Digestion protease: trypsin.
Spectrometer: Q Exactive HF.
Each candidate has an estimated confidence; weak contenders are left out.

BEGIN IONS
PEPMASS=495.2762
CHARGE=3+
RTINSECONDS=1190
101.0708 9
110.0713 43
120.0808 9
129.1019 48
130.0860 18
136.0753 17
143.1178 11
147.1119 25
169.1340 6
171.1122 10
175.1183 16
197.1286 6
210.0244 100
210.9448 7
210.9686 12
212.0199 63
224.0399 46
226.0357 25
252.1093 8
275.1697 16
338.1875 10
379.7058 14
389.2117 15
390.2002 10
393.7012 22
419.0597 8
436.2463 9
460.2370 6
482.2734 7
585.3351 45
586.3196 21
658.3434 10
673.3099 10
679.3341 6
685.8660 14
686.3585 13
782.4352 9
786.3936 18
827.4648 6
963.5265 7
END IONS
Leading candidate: LGVNHHQIPVNGAK
Conf.: confident
Chemical formula: C65H106N22O18 | Error: +0.8 ppm | Observed mass: 1482.807 Da
Assigned peaks:
* 101.07 = Imm-Q
* 110.07 = Imm-H
* 129.10 = y1-H2O
* 130.09 = y1-NH3
* 143.12 = a2
* 147.11 = y1
* 171.11 = b2
* 275.17 = y3
* 389.21 = y4
* 393.70 = b7++
* 482.27 = y9++
* 585.34 = y6
* 658.34 = b6
* 685.87 = y13++
* 786.39 = b7
* 963.53 = y9